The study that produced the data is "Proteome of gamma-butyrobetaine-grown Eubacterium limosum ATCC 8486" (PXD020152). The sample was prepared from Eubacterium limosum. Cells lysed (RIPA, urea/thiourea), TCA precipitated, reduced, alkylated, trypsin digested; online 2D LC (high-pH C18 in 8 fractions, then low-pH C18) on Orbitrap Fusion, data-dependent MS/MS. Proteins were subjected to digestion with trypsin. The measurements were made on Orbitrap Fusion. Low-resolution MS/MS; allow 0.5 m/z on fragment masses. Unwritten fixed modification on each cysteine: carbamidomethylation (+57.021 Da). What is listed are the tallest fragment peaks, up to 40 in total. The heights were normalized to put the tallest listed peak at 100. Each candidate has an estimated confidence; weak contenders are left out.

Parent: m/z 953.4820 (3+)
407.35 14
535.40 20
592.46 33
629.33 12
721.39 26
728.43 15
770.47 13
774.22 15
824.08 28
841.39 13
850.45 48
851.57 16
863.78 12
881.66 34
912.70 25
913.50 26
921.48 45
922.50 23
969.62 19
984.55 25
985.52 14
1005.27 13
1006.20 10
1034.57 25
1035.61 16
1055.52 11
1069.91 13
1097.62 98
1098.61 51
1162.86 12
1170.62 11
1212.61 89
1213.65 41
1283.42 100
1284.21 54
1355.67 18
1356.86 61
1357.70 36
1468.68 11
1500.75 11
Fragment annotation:
407.35,y3
535.40,y4
592.46,y5
721.39,y6
770.47,b8
824.08,y15^2
850.45,y7
851.57,y7+i
863.78,b17^2
881.66,y16^2
921.48,y8
922.50,y8+i
969.62,b19^2
984.55,b10
985.52,b10+i
1005.27,b20^2
1034.57,y9
1035.61,y9+i
1069.91,b21^2
1097.62,b11
1098.61,b11+i
1162.86,b23^2
1212.61,b12
1213.65,b12+i
1283.42,b25^2
1356.86,b26^2
Putative peptide: ITGQVAAEDVIDPETGEVLAEEGQIFK
Assignment confidence: strong, 90%
Alternative assignments: nothing close
PTMs: none
Elemental formula: C125H200N30O46
Theoretical neutral mass: 2857.4233 Da
Precursor error: +0.3 ppm
Explained intensity: 77%
Backbone bonds with an ion: 14 of 26
Protein's organism: Eubacterium limosum
Precursor neutral mass: 2857.424 Da
Order taken from the database: I1-E8, D9-V10, P13-E17